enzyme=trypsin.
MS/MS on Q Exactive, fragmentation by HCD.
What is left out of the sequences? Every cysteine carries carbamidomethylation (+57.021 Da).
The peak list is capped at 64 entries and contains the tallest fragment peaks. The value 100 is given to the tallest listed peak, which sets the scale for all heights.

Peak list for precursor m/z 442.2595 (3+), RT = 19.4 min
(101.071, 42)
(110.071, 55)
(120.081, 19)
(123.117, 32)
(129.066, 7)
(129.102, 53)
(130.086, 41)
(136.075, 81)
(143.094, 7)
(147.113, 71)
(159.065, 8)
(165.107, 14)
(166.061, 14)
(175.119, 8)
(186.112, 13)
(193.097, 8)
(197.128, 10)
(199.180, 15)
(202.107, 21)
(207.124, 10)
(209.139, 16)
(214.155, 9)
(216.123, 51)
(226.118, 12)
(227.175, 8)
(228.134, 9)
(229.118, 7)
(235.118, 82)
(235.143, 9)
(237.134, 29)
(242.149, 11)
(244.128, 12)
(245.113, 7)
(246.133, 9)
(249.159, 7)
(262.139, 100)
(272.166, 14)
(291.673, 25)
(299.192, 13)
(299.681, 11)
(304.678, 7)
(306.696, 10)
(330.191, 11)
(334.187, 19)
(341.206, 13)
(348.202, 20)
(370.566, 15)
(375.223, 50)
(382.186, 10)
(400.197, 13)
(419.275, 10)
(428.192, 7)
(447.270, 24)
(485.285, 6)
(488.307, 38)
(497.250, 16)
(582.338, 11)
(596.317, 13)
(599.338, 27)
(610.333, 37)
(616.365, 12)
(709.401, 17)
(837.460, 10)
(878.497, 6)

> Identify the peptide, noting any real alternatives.
LPHVYVQIIDK
Probability correct: 0.99

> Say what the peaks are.
Q immonium (101.071); H immonium (110.071); y1-H2O (129.102); y1-NH3 (130.086); Y immonium (136.075); y1 (147.113); int II-CO (199.180); int PH-CO (207.124); int HV-CO (209.139); int QI-CO (214.155); int II (227.175); int VQ (228.134); int ID (229.118); int PH (235.118); int HV (237.134); int QI (242.149); y2-H2O (244.128); y2-NH3 (245.113); y2 (262.139); y5-H2O^2 (299.681); b3-H2O (330.191); int PHV (334.187); b3 (348.202); y3 (375.223); int HVY (400.197); a4 (419.275); b4 (447.270); y4 (488.307); int PHVY (497.250); a5 (582.338); int PHVYV (596.317); y5-NH3 (599.338); b5 (610.333); y5 (616.365); b6 (709.401); b7 (837.460); y7 (878.497)

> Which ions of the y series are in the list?
y1, y2, y3, y4, y5 and y7.

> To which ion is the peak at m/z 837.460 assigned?
Peak at m/z 837.460, assigned b7: the first 7 residues (LPHVYVQ), charge 1+.

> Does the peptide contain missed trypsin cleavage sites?
No, none.